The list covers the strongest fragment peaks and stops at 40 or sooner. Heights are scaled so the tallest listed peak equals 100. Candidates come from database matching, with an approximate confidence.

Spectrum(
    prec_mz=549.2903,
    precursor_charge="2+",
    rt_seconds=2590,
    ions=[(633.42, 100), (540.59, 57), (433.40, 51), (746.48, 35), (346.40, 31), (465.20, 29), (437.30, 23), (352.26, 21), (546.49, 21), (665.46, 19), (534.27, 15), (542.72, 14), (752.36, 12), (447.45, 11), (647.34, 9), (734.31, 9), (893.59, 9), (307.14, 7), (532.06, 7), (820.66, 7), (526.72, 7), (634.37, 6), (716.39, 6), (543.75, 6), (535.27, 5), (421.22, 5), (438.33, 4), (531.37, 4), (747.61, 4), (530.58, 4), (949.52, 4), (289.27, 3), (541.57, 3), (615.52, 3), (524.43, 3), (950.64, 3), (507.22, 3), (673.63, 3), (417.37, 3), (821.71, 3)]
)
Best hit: FGFISLSGNR
Confidence: 99%
Modifications: none
Share of listed intensity explained: 84%
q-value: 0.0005
Precursor neutral mass: 1096.566 Da
Residues whose order the peaks leave open: F1-G2, N9-R10
Marked peaks:
- y6, 633.42
- parent-H2O++, 540.59
- y4, 433.40
- y7, 746.48
- y3, 346.40
- b4, 465.20
- a4, 437.30
- b3, 352.26
- y5, 546.49
- b6, 665.46
- b5-H2O, 534.27
- b7, 752.36
- b4-H2O or y8++, 447.45
- b6-H2O, 647.34
- b7-H2O, 734.31
- y8, 893.59
- y6 iso1, 634.37
- b5-H2O iso1, 535.27
- y7 iso1, 747.61
- y2, 289.27
- y6-H2O, 615.52
- a5, 524.43

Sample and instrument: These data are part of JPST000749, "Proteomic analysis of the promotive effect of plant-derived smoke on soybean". Experimental condition: organism: Glycine max (soybean). The protease used was trypsin. Which instrument? LTQ Orbitrap. The fragment scans are low resolution (about ±0.5 m/z).